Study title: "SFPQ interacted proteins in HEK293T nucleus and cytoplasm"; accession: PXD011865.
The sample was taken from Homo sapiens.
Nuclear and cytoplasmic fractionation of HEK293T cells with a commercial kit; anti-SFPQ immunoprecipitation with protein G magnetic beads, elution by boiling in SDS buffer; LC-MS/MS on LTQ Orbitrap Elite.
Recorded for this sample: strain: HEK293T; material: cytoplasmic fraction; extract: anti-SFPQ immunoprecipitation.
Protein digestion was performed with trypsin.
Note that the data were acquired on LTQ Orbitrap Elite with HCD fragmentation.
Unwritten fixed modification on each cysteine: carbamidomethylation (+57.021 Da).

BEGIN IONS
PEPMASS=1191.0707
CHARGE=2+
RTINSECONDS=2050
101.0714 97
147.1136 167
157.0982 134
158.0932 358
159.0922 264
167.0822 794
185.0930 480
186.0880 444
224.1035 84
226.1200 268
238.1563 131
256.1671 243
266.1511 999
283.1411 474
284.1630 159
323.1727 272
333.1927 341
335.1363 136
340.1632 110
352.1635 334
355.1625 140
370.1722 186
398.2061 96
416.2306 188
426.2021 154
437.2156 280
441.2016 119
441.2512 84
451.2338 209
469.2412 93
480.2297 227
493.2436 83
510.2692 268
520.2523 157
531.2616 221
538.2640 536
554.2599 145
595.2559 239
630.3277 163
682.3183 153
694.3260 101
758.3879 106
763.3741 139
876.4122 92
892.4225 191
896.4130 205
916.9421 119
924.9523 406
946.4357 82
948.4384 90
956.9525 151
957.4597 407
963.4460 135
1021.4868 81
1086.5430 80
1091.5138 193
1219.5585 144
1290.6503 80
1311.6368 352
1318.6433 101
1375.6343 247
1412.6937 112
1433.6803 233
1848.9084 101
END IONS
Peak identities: 147.1136 (y(1) +K) | 333.1927 (y(2) +W) | 480.2297 (y(3) +M(+15.99)) | 595.2559 (y(4) +D) | 694.3260 (y(5) +V) | 1021.4868 (y(8) +AQQ) | 1375.6343 (y(11) +PQE) | 956.9525 (y(16)++) | 186.0880 (b(2) +NA) | 283.1411 (b(3) +P) | 370.1722 (b(4) +S) | 469.2412 (b(5) +V) | 416.2306 (y(3)-CH4SO) | 531.2616 (y(4)-CH4SO) | 630.3277 (y(5)-CH4SO) | 758.3879 (y(6)-CH4SO) | 1311.6368 (y(11)-CH4SO) | 1412.6937 (y(12)-CH4SO) | 924.9523 (y(16)-CH4SO++) | 948.4384 (y(16)-NH3++) | 352.1635 (b(4)-H2O) | 451.2338 (b(5)-H2O) | 158.0932 (a(2)) | 266.1511 (internal-PSV-H2O) | 284.1630 (internal-PSV) | 323.1727 (internal-PPQ) | 340.1632 (internal-PQN) | 355.1625 (internal-PQE) | 426.2021 (internal-PQEA) | 437.2156 (internal-PPQN) | 538.2640 (internal-PPQNT) | 554.2599 (internal-PQEAQ) | 682.3183 (internal-PQEAQQ) | 101.0714 (Q immonium) | 159.0922 (W immonium)
Interpretation: NAPSVPPQNTPQEAQQVDM(+15.99)WK
Probability: 99%
Calculated monoisotopic mass: 2380.1118 Da; Precursor mass error: +6.3 ppm; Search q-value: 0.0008; From protein: Cleavage stimulation factor subunit 3 (CSTF3, Q12996); Location: 233-253; Organism: Homo sapiens